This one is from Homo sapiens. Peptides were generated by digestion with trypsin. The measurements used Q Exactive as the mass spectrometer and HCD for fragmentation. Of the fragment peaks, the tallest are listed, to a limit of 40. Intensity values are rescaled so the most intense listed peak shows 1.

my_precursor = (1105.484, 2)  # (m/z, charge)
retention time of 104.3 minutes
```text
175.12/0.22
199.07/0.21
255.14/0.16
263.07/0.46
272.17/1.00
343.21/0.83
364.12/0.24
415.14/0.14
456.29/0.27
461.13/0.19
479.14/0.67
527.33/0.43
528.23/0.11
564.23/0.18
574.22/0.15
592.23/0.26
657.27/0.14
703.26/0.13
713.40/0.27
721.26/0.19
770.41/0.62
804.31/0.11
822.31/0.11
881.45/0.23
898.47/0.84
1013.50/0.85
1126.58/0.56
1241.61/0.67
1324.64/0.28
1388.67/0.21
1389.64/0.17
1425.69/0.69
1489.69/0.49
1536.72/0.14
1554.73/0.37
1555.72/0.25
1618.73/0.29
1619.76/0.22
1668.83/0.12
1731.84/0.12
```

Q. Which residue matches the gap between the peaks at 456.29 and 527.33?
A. The gap is 71.04, which matches alanine (A), residue mass 71.04.

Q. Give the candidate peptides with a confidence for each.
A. M(+15.99)DTDLETM(+15.99)DLDQGGEALAPR [99%]

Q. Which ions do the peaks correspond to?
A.
| m/z | ion |
|---|---|
| 175.12 | y1 |
| 272.17 | y2 |
| 343.21 | y3 |
| 456.29 | y4 |
| 527.33 | y5 |
| 713.40 | y7 |
| 770.41 | y8 |
| 898.47 | y9 |
| 1013.50 | y10 |
| 1126.58 | y11 |
| 1241.61 | y12 |
| 1489.69 | y14 |
| 1618.73 | y15 |
| 263.07 | b2 |
| 364.12 | b3 |
| 479.14 | b4 |
| 592.23 | b5 |
| 721.26 | b6 |
| 822.31 | b7 |
| 255.14 | y2-NH3 |
| 881.45 | y9-NH3 |
| 1324.64 | y13-CH4SO |
| 1425.69 | y14-CH4SO |
| 1554.73 | y15-CH4SO |
| 199.07 | b2-CH4SO |
| 415.14 | b4-CH4SO |
| 461.13 | b4-H2O |
| 528.23 | b5-CH4SO |
| 574.22 | b5-H2O |
| 657.27 | b6-CH4SO |
| 703.26 | b6-H2O |
| 804.31 | b7-H2O |
| 564.23 | a5 |

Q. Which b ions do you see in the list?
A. b2, b3, b4, b5, b6 and b7.